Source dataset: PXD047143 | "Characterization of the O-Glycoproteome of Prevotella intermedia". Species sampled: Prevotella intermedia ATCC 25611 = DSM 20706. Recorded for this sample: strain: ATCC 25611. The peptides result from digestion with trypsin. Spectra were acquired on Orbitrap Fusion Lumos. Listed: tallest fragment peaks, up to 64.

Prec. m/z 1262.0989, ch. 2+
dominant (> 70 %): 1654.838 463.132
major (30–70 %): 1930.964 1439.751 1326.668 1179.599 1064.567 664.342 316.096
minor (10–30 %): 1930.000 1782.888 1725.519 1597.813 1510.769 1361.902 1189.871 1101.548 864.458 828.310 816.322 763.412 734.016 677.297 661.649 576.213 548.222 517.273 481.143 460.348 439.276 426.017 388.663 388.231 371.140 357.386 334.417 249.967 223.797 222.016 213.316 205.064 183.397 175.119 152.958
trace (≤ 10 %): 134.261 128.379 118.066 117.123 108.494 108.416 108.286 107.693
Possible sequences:
  EM(ox)GM(ox)IFQGSALFDSLTVFENVR (99%)
Formula: C111H171N27O36S2; Monoisotopic mass: 2522.1821 Da; Precursor error: +0.4 ppm; Explained intensity: 60%; Bonds covered: 14 of 21; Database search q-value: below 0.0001; Observed mass: 2522.183 Da; Residues the ladder does not order: E1-M4, I5-F6, S9-A10, S14-L15, N20-V21
Fragment matches:
| m/z | ion |
|---|---|
| 463.132 | b4-H2O+ |
| 1654.838 | y15+ |
| 664.342 | y5+ |
| 1064.567 | y9+ |
| 1326.668 | y11+ |
| 316.096 | b3-H2O+ |
| 1439.751 | y12+ |
| 1179.599 | y10+ |
| 864.458 | y7+ |
| 1597.813 | y14+ |
| 763.412 | y6+ |
| 677.297 | b6-CH4SO+ |
| 517.273 | y4+ |
| 175.119 | y1+ |
| 1782.888 | y16+ |
| 576.213 | b5-H2O+ |
| 388.231 | y3+ |
| 481.143 | b4+ |
| 205.064 | internal M(ox)G |